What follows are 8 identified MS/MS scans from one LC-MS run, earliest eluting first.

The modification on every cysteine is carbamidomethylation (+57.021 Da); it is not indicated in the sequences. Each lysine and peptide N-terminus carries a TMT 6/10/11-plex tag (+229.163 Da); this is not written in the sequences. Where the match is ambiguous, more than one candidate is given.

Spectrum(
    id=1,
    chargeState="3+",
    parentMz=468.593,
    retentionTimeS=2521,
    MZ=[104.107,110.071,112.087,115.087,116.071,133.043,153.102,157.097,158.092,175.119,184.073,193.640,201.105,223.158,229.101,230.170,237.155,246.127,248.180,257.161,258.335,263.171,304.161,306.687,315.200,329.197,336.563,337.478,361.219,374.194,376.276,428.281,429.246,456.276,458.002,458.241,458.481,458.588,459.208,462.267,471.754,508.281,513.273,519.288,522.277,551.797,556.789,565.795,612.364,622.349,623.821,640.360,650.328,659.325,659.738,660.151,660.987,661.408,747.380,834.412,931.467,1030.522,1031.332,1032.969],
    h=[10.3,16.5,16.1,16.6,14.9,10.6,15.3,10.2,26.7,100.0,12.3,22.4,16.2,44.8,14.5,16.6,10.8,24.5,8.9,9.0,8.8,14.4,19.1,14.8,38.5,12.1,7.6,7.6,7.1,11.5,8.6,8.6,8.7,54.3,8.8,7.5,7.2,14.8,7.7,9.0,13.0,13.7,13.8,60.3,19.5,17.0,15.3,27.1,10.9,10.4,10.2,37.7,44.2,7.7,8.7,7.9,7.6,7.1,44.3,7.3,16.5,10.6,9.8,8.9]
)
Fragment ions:
175.12,y1 +R
361.22,y3 +SV
462.27,y4 +T
519.29,y5 +G
650.33,y6 +M
747.38,y7 +P
374.19,y7^2
834.41,y8 +S
931.47,y9 +P
193.64,b1^2 +R
237.16,b2^2 +S
329.20,b4^2 +PS
471.75,b7^2 +PMG
522.28,b8^2 +T
565.80,b9^2 +S
158.09,y1-NH3
257.16,y2-NH3
456.28,b2-NH3
640.36,b4-NH3
513.27,b8-H2O^2
556.79,b9-H2O^2
201.11,PM-CO internal
229.10,PM internal
112.09,Imm-R-NH3
230.17,cleaved tag
Best candidate: RSPSPMGTSVR (prob. 99%)
Mods: only the fixed ones | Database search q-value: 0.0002 | From protein: Pleckstrin homology-like domain family B member 2 (Phldb2, Q8K1N2) | Order not shown by the fragments: none

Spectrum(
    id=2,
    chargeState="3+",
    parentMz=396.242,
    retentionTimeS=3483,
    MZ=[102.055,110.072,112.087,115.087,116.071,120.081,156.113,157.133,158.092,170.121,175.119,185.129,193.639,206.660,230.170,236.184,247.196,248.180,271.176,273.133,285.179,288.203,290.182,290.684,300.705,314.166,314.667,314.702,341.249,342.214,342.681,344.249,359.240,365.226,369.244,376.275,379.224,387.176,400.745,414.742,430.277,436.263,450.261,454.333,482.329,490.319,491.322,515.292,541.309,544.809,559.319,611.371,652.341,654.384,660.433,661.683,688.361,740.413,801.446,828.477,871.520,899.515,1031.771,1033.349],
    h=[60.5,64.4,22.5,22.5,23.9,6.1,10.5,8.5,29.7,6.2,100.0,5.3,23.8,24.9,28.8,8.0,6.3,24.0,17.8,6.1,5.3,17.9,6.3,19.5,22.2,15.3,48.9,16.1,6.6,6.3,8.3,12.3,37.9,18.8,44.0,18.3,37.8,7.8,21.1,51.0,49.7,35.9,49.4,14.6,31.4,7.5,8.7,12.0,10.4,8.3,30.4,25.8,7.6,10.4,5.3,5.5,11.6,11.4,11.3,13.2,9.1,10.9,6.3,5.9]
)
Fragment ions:
175.12,y1 +R
288.20,y2 +L
359.24,y3 +A
430.28,y4 +A
559.32,y5 +E
688.36,y6 +E
801.45,y7 +L
193.64,b1^2 +R
314.70,b3^2 +LE
379.22,b4^2 +E
828.48,b5 +A
414.74,b5^2
899.52,b6 +A
450.26,b6^2
158.09,y1-NH3
271.18,y2-NH3
342.21,y3-NH3
541.31,y5-H2O
482.33,b2-NH3
611.37,b3-NH3
740.41,b4-NH3
871.52,a6
157.13,AL-CO internal
185.13,AL internal
102.06,Imm-E
112.09,Imm-R-NH3
230.17,cleaved tag
Best candidate: RLEEAALR (prob. 99%)
Mods: only the fixed ones | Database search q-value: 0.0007 | From protein: PAT complex subunit CCDC47 (Ccdc47, Q9D024) | Order not shown by the fragments: none

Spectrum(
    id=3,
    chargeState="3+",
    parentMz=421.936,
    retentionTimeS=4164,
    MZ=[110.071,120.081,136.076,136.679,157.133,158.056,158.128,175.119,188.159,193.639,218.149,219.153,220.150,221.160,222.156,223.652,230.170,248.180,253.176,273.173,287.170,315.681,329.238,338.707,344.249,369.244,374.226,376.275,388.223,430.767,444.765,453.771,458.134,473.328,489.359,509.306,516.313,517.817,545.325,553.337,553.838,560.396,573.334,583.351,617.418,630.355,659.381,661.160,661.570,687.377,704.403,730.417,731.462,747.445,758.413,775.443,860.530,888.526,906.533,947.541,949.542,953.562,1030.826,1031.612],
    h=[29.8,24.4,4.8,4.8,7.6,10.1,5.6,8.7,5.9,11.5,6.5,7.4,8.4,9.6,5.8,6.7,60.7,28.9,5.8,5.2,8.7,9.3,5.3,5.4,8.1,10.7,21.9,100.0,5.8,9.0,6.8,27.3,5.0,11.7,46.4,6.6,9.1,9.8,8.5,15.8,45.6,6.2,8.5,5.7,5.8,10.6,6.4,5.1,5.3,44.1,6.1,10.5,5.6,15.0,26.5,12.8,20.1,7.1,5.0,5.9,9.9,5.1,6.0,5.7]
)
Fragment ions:
376.28,y1 +K
489.36,y2 +L
560.40,y3 +A
617.42,y4 +G
731.46,y6 +GG
193.64,b1^2 +R
704.40,b5
775.44,b6 +A
388.22,b6^2
888.53,b7 +L
444.77,b7^2
516.31,b2-NH3
573.33,b3-NH3
287.17,b3-NH3^2
630.36,b4-NH3
315.68,b4-NH3^2
687.38,b5-NH3
758.41,b6-NH3
747.45,a6
860.53,a7
120.08,Imm-F
230.17,cleaved tag
Best candidate: RFGGGALK (prob. 99%)
Mods: only the fixed ones | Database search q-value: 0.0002 | From protein: Rab-like protein 3 (Rabl3, Q9D4V7) | Order not shown by the fragments: none

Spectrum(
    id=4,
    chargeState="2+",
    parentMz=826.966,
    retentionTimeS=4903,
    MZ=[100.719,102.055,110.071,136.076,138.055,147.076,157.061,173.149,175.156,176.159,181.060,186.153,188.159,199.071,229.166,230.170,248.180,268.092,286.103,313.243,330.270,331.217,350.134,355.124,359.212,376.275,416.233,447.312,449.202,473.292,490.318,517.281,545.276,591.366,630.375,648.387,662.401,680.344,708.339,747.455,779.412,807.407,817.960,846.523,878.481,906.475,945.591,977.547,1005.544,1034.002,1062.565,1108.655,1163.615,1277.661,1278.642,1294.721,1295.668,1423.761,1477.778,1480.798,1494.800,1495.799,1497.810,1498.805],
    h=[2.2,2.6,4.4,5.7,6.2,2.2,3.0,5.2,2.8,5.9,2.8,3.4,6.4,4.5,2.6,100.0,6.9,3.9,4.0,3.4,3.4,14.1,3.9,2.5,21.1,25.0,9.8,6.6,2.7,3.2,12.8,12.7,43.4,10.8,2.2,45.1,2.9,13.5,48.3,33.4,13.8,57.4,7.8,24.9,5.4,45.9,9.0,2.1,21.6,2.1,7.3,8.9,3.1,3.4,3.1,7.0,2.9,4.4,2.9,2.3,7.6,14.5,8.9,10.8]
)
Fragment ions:
376.28,y1 +K
490.32,y2 +N
591.37,y3 +T
648.39,y4 +G
747.46,y5 +V
846.52,y6 +V
945.59,y7 +V
1108.66,y8 +Y
1294.72,y10 +GE
359.21,b1 +E
416.23,b2 +G
545.28,b3 +E
708.34,b4 +Y
807.41,b5 +V
906.48,b6 +V
1005.54,b7 +V
1062.57,b8 +G
1163.62,b9 +T
1277.66,b10 +N
630.38,y4-H2O
331.22,a1
517.28,a3
680.34,a4
779.41,a5
878.48,a6
977.55,a7
817.96,p-H2O^2
350.13,GEY internal
449.20,GEYV internal
102.06,Imm-E
136.08,Imm-Y
230.17,cleaved tag
Best candidate: EGEYVVVGTNK (prob. 99%)
Mods: only the fixed ones | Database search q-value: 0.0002 | From protein: Kinesin family member 13B (Kif13b, A0A286YCV9) | Order not shown by the fragments: none

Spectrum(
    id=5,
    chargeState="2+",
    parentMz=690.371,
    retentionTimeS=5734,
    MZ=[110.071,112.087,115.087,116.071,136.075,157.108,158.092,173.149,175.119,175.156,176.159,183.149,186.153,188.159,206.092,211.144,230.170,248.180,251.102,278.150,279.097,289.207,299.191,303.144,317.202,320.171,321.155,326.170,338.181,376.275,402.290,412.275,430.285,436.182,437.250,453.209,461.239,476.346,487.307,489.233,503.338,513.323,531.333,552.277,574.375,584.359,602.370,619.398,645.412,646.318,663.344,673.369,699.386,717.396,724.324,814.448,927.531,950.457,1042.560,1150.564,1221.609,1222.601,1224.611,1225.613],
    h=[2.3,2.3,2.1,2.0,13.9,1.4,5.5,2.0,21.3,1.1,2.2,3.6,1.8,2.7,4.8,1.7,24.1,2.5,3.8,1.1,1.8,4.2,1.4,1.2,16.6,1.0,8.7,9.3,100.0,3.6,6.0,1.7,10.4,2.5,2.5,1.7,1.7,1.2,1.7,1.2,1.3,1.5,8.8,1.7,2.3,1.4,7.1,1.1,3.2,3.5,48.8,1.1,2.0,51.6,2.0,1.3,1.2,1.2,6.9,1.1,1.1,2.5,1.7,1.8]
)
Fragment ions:
175.12,y1 +R
338.18,y2 +Y
453.21,y3 +D
663.34,y5 +PL
950.46,y8 +TAD
317.20,b1 +S
430.29,b2 +I
531.33,b3 +T
602.37,b4 +A
717.40,b5 +D
814.45,b6 +P
927.53,b7 +L
1042.56,b8 +D
157.11,y1-H2O
158.09,y1-NH3
320.17,y2-H2O
321.16,y2-NH3
436.18,y3-NH3
646.32,y5-NH3
412.28,b2-H2O
513.32,b3-H2O
584.36,b4-H2O
699.39,b5-H2O
289.21,a1
402.29,a2
503.34,a3
574.38,a4
183.15,PL-CO internal
211.14,PL internal
251.10,DY-CO internal
279.10,DY internal
326.17,DPL internal
489.23,PLDY internal
112.09,Imm-R-NH3
136.08,Imm-Y
230.17,cleaved tag
Best candidate: SITADPLDYR (prob. 99%)
Mods: only the fixed ones | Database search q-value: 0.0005 | From protein: Nuclear pore complex protein Nup98-Nup96 (Nup98, Q6PFD9) | Order not shown by the fragments: none

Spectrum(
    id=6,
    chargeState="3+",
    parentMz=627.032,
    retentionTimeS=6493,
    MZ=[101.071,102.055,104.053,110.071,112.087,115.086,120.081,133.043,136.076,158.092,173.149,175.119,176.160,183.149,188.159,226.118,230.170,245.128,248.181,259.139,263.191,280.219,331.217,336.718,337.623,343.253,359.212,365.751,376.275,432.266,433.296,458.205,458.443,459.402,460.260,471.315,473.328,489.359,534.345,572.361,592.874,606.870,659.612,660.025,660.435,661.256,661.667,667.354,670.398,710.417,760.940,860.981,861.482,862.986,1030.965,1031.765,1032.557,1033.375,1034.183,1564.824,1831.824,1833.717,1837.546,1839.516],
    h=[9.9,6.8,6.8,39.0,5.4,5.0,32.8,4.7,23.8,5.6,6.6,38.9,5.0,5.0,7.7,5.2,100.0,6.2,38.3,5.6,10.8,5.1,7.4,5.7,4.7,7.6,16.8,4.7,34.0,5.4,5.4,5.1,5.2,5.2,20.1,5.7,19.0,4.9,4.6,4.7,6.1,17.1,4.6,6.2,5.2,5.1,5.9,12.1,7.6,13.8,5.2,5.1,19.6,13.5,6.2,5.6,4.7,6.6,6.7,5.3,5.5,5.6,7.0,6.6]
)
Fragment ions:
175.12,y1 +R
667.35,y5
710.42,y10^2
760.94,y11^2 +T
359.21,b1 +E
460.26,b2 +T
670.40,b4 +PL
606.87,b7^2 +QGK
158.09,y1-NH3
259.14,y2-NH3
331.22,a1
432.27,a2
101.07,Imm-Q
102.06,Imm-E
112.09,Imm-R-NH3
120.08,Imm-F
230.17,cleaved tag
Best candidate: ETPLQGKPFFTR (prob. 90%)
Mods: only the fixed ones | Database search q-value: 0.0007 | From protein: Membrane-associated guanylate kinase, WW and PDZ domain-containing protein 1 (Magi1, Q6RHR9) | Order not shown by the fragments: P3-L4, Q5-K7, P8-T11

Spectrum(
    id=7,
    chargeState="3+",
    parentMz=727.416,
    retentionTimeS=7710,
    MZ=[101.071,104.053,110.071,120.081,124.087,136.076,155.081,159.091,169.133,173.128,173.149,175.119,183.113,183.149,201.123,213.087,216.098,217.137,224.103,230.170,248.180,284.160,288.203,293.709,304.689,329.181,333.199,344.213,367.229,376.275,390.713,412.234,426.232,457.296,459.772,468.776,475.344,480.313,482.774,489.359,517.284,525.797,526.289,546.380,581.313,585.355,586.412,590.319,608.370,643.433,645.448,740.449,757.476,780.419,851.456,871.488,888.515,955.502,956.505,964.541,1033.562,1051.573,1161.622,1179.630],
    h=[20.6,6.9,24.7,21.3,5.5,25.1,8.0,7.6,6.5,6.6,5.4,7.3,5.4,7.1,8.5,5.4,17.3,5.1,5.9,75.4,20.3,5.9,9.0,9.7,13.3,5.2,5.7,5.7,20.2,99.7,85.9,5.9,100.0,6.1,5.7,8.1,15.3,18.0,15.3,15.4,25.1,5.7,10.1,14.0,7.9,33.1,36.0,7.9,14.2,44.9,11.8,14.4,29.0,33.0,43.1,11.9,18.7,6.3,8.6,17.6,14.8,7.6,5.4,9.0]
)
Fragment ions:
376.28,y1 +K
489.36,y2 +I
586.41,y3 +P
293.71,y3^2
643.43,y4 +G
757.48,y5 +N
888.52,y6 +M
367.23,b1 +H
480.31,b2 +L
608.37,b3 +Q
304.69,b3^2
333.20,b4^2 +G
780.42,b5 +D
390.71,b5^2
851.46,b6 +A
426.23,b6^2
964.54,b7 +L
482.77,b7^2
1051.57,b8 +S
526.29,b8^2
1179.63,b9 +Q
590.32,b9^2
740.45,y5-NH3
871.49,y6-NH3
1033.56,b8-H2O
517.28,b8-H2O^2
1161.62,b9-H2O
581.31,b9-H2O^2
155.08,GP internal
173.13,LS-CO internal
183.11,LS-H2O internal
201.12,LS internal
216.10,SQ internal
329.18,LSQ internal
101.07,Imm-Q
104.05,Imm-M
110.07,Imm-H
230.17,cleaved tag
Best candidate: HLQGDALSQLMNGPIK (prob. 99%)
Mods: only the fixed ones | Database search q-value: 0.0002 | From protein: Retinoid-inducible serine carboxypeptidase (Scpep1, Q920A5) | Order not shown by the fragments: none

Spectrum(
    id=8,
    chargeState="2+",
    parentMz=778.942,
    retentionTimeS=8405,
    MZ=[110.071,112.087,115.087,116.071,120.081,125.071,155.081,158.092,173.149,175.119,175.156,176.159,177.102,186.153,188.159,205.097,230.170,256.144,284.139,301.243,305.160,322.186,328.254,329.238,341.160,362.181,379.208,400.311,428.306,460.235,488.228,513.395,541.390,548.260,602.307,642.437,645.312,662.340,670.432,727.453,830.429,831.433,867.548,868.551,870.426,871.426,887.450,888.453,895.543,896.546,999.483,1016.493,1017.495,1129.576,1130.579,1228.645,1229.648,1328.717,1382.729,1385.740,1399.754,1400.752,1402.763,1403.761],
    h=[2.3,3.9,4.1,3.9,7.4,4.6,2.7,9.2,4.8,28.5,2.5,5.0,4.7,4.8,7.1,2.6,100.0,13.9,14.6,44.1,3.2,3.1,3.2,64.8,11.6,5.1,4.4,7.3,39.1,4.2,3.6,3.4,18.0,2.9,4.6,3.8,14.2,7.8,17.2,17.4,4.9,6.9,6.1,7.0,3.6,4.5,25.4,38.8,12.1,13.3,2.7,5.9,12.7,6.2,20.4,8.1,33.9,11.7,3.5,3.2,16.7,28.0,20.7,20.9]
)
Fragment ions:
175.12,y1 +R
322.19,y2 +F
379.21,y3 +G
662.34,y5 +PW
830.43,y7 +PA
887.45,y8 +G
1016.49,y9 +E
1129.58,y10 +L
1228.65,y11 +V
329.24,b1 +V
428.31,b2 +V
541.39,b3 +L
670.43,b4 +E
727.45,b5 +G
895.54,b7 +PA
158.09,y1-NH3
305.16,y2-NH3
362.18,y3-NH3
548.26,y4-NH3
645.31,y5-NH3
870.43,y8-NH3
301.24,a1
400.31,a2
513.40,a3
642.44,a4
867.55,a7
155.08,GP internal
177.10,GF-CO internal
205.10,GF internal
256.14,PW-CO internal
284.14,PW internal
341.16,PWG internal
488.23,PWGF internal
112.09,Imm-R-NH3
120.08,Imm-F
230.17,cleaved tag
896.55,b7+i
Best candidate: VVLEGPAPWGFR (prob. 99%)
Mods: only the fixed ones | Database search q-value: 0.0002 | From protein: PDZ and LIM domain protein 7 (Pdlim7, Q3TJD7) | Order not shown by the fragments: P6-A7, P8-W9

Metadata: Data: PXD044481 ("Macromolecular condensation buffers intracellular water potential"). The sample material stems from Mus musculus. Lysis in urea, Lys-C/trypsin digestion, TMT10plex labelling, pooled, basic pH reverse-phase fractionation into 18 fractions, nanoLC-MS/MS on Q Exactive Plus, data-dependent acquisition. Sample conditions: material: primary lung fibroblasts; tmt channels: control, hypoosmotic, hyperosmotic, low temperature, high temperature (duplicates) mixed in one run. Digestion: trypsin. Ion dissociation was performed by HCD.